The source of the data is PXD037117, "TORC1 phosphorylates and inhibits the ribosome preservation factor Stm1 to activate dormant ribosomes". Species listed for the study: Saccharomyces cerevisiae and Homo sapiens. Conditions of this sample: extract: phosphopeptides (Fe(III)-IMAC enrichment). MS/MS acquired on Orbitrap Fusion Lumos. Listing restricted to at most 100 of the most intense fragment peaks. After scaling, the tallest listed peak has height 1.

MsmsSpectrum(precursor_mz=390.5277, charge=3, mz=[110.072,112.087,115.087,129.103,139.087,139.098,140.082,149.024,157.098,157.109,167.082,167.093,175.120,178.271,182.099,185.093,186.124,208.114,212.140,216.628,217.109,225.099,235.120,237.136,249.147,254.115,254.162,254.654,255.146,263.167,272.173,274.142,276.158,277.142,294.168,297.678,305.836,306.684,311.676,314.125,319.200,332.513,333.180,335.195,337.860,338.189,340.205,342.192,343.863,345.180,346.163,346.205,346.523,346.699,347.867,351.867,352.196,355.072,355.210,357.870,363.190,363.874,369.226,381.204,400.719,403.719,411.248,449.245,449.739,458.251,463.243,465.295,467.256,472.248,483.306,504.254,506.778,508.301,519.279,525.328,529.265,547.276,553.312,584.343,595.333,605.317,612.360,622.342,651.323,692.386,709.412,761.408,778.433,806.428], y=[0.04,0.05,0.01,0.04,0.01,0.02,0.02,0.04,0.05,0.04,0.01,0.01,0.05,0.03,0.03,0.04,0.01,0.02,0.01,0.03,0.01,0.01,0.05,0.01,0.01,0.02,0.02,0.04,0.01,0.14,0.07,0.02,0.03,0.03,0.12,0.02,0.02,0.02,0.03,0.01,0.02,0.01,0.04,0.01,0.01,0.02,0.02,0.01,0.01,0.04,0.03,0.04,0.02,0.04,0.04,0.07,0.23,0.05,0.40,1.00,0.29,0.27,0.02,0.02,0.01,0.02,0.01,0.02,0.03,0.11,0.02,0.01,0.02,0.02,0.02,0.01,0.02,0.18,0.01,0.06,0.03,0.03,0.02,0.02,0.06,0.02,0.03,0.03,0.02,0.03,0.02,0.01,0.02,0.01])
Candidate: RHS(+79.97)PSPRPR
Confidence in the match: confident
Molecular formula: C45H77N20O15P; Precursor error: -0.2 ppm; Intensity explained: 65%; Bonds covered: 6 of 8; Precursor neutral mass: 1168.561 Da
Peak assignments: 175.120 -> y1 | 272.173 -> y2 | 525.328 -> y4 | 263.167 -> y4^2 | 612.360 -> y5 | 306.684 -> y5^2 | 709.412 -> y6 | 355.210 -> y6^2 | 294.168 -> b2 | 157.109 -> y1-H2O | 254.162 -> y2-H2O | 255.146 -> y2-NH3 | 411.248 -> y3-NH3 | 508.301 -> y4-NH3 | 254.654 -> y4-NH3^2 | 595.333 -> y5-NH3 | 297.678 -> y5-H2O^2 | 692.386 -> y6-NH3 | 346.205 -> y6-H2O^2 | 346.699 -> y6-NH3^2 | 778.433 -> y7-H3PO4 | 458.251 -> y8-H3PO4^2 | 276.158 -> b2-H2O | 277.142 -> b2-NH3 | 363.190 -> b3-H3PO4 | 182.099 -> b3-H3PO4^2 | 547.276 -> b5-H3PO4 | 274.142 -> b5-H3PO4^2 | 314.125 -> b5-H2O^2 | 400.719 -> b7-H3PO4^2 | 449.245 -> b8-H3PO4^2 | 357.870 -> parent-H3PO4^3 | 157.098 -> internal PS-CO | 167.082 -> internal PS-H2O | 185.093 -> internal PS | 110.072 -> Imm-H | 112.087 -> Imm-R-NH3